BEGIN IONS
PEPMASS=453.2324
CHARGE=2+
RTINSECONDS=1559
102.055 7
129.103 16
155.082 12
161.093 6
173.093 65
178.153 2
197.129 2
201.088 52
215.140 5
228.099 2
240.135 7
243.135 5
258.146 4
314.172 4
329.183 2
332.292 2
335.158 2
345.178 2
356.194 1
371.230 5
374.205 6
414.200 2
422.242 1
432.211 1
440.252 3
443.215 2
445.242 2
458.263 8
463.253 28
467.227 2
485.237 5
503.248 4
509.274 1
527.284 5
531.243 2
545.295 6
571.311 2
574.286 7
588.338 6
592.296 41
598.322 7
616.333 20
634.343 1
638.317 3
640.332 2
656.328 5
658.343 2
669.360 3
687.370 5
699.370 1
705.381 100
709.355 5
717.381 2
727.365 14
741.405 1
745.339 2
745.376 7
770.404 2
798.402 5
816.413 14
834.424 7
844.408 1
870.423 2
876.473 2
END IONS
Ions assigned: 161.093 y2 +AA, 335.158 y4 +SS, 463.253 y5 +K, 592.296 y6 +E, 705.381 y7 +L, 834.424 y8 +E, 201.088 b2 +AE, 314.172 b3 +L, 443.215 b4 +E, 571.311 b5 +K, 658.343 b6 +S, 745.376 b7 +S, 816.413 b8 +A, 445.242 y5-H2O, 574.286 y6-H2O, 687.370 y7-H2O, 640.332 b6-H2O, 727.365 b7-H2O, 798.402 b8-H2O, 173.093 a2, 717.381 a7, 215.140 int. EL-CO, 240.135 int. EK-H2O, 243.135 int. EL, 258.146 int. EK, 345.178 int. EKS, 371.230 int. LEK, 374.205 int. KSSA, 432.211 int. EKSS, 458.263 int. LEKS, 102.055 immonium E
Suggested sequence: AELEKSSAA, probability 0.99
Modifications: none | Theoretical neutral mass: 904.4502 Da | Precursor mass error: +0.1 ppm | Share of listed intensity explained: 76% | Cleavages seen: 8 of 8 | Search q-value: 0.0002 | Protein's organism: Homo sapiens | Order not fixed by the main ion series: none

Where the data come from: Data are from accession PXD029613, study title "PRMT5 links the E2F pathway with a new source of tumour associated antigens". The sample originates from Homo sapiens. Recorded for this sample: strain: HCT116; material: colon cancer cells. Proteolytic digestion was not part of the sample preparation. Instrument | Orbitrap Fusion Lumos.